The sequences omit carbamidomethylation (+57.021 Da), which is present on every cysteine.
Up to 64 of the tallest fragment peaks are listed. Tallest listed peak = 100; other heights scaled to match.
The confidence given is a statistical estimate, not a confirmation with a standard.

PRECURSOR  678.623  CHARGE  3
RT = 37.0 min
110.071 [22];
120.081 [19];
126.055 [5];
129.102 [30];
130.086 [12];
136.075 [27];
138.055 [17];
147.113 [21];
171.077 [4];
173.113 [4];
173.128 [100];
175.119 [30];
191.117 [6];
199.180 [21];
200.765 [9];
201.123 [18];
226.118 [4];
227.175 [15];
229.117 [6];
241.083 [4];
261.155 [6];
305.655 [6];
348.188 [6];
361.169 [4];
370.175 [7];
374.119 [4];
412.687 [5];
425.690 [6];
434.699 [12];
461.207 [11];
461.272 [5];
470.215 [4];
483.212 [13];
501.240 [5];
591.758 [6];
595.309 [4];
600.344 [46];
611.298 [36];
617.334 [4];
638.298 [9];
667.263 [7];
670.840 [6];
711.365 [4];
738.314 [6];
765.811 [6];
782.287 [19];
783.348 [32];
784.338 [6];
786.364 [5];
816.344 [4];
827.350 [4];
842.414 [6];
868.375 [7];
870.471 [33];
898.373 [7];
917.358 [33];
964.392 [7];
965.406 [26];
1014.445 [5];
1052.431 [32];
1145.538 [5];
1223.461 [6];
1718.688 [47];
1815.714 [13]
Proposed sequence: SLDSTNLNDGPDGDIYCR with a sodium ion in place of a proton (+21.982 Da) (unlocalised) - very likely
From protein: Muscle LIM protein Mlp84B isoform X1 (411285, A0A7M7IM42)
Protein's organism: Apis mellifera
Observed mass: 2032.847 Da
Annotation:
- a2, 173.128
- y15, 1718.688
- y4, 611.298
- y16 2+, 917.358
- y9, 1052.431
- y6, 783.348
- y1, 175.119
- Y immonium, 136.075
- y17-NH3 2+, 965.406
- b2, 201.123
- y16-H2O, 1815.714
- y7, 898.373
- b9-H2O, 964.392
- int LD, 229.117
- y13 2+, 765.811
- y14 2+, 816.344

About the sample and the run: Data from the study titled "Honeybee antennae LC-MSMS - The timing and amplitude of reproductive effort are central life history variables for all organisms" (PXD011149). Derived from Apis mellifera. The peptides come from proteins digested with trypsin. MS instrument: Q Exactive.